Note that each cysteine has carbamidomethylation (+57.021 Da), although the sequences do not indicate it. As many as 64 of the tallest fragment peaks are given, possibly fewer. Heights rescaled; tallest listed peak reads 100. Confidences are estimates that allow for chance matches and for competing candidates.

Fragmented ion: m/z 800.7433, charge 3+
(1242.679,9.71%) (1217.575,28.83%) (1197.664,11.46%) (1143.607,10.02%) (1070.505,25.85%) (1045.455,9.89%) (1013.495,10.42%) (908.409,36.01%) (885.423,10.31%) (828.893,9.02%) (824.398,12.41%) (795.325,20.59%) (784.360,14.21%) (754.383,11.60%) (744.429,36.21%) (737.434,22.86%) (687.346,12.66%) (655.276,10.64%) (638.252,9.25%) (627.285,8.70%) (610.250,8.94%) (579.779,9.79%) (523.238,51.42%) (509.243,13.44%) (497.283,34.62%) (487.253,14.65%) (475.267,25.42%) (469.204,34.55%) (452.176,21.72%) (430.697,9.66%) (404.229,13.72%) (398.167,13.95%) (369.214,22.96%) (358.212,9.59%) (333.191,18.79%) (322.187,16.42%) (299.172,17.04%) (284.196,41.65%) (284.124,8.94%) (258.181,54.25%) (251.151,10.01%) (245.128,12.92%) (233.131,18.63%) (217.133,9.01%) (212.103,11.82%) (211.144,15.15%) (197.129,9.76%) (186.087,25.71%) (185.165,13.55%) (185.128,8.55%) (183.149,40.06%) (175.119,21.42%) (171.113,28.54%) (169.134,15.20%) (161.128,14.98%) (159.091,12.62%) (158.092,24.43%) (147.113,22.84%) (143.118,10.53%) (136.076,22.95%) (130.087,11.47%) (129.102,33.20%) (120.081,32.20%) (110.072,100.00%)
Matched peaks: no ion series assigned
What it could be: no confident match
Neutral mass: 2399.208 Da

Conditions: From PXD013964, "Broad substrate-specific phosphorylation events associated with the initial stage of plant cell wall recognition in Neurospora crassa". The sample originates from Neurospora crassa. Protease for the digest: trypsin. The data come from Q Exactive.